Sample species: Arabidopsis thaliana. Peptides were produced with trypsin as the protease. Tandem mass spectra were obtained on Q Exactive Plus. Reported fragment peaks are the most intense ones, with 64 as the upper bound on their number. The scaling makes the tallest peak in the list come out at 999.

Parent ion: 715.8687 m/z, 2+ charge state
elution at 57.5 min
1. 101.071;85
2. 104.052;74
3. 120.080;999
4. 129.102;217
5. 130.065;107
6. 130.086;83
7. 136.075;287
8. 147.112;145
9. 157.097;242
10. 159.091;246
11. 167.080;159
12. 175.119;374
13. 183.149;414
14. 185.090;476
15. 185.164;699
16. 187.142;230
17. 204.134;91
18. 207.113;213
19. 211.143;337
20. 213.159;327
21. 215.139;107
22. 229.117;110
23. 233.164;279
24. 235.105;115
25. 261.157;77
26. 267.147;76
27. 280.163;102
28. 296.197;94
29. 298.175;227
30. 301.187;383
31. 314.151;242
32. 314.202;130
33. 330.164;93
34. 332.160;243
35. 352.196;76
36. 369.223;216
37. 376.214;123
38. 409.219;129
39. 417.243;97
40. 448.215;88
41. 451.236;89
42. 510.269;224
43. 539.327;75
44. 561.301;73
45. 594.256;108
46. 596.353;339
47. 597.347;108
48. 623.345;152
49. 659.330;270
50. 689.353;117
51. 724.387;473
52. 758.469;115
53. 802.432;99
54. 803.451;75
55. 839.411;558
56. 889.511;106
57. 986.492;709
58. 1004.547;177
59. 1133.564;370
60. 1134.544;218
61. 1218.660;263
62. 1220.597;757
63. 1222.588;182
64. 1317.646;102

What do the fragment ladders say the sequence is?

Precursor m/z = 715.8687, charge = 2+, neutral mass = 1429.723 Da.

The y ions, taken from the C-terminus, build up from water plus a proton (19.018):
y1 175.119: +156.101 = R
y3 409.219: +234.100 = a gap that fits A + Y, or F + S, or H + P (order open)
y4 510.269: +101.050 = T
y5 623.345: +113.076 = L/I
y6 724.387: +101.042 = T
y7 839.411: +115.024 = D
y8 986.492: +147.081 = F
y9 1133.564: +147.072 = F
y10 1220.597: +87.033 = S
y11 1317.646: +97.049 = P
Last y -> MH+ (whole peptide): 113.08 = L/I

Series: b; read from: N-terminus; start: a proton (1.007):
b2 211.143: +210.136 = a gap that fits L/I + P (order open)
b3 298.175: +87.032 = S

Combined: LPSFFDTLT<234.100>R. These steps give only the mass of each gap. Any L could be I.

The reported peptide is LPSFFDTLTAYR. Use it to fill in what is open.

234.100: AY, 234.100 by calculation
Total: 1429.724 Da calculated, 1429.723 Da from the precursor.

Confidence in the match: 99%
Fragment annotation: {"F immonium": 120.080, "Y immonium": 136.075, "internal PS-CO": 157.097, "internal PS-H2O": 167.080, "y1+": 175.119, "a2+": 183.149, "internal PS": 185.090, "internal TL-CO": 187.142, "b2+": 211.143, "internal TL": 215.139, "b3-H2O+": 280.163, "b3+": 298.175, "internal PSF-H2O": 314.151, "internal DTL": 330.164, "internal PSF": 332.160, "y3+": 409.219, "y4+": 510.269, "internal PSFFD": 594.256, "y5+": 623.345, "y11++": 659.330, "y6+": 724.387, "y7+": 839.411, "y8+": 986.492, "y9+": 1133.564, "y10+": 1220.597, "y11+": 1317.646}